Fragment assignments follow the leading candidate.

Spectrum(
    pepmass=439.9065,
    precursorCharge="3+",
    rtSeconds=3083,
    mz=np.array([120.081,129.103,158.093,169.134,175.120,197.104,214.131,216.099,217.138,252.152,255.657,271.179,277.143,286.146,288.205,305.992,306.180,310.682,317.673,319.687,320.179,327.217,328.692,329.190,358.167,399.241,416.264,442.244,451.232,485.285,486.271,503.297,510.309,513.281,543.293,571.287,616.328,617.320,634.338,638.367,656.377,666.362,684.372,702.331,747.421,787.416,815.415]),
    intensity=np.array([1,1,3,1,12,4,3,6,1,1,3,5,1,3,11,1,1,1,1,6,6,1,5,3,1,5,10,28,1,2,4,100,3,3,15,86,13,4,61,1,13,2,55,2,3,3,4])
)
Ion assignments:
y1-NH3 158.093
y1 175.120
b2-NH3 197.104
b2 214.131
internal-SQ 216.099
y4^2 252.152
y2-NH3 271.179
b5-H2O^2 277.143
b5^2 286.146
y2 288.205
y5^2 317.673
b3 327.217
y3-NH3 399.241
y3 416.264
b4 442.244
y4-H2O 485.285
y4-NH3 486.271
y4 503.297
a5 543.293
b5 571.287
y5-H2O 616.328
y5 634.338
a6 656.377
b6-H2O 666.362
b6 684.372
y6 747.421
a7 787.416
b7 815.415
What it could be:
* GRLN[Deamidated]ELMSQIR 99%
Modifications: deamidation on N4 | Calculated mass: 1316.6871 Da | Precursor error: +8.0 ppm | Share of listed intensity explained: 91% | Bonds covered: 9 of 10 | From protein: Nucleoporin p54 (NUP54, Q7Z3B4) | Observed mass: 1316.698 Da | Residues whose order the peaks leave open: G1-R2

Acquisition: This sample is of Homo sapiens origin. The digesting enzyme was trypsin. Fragmentation type: HCD.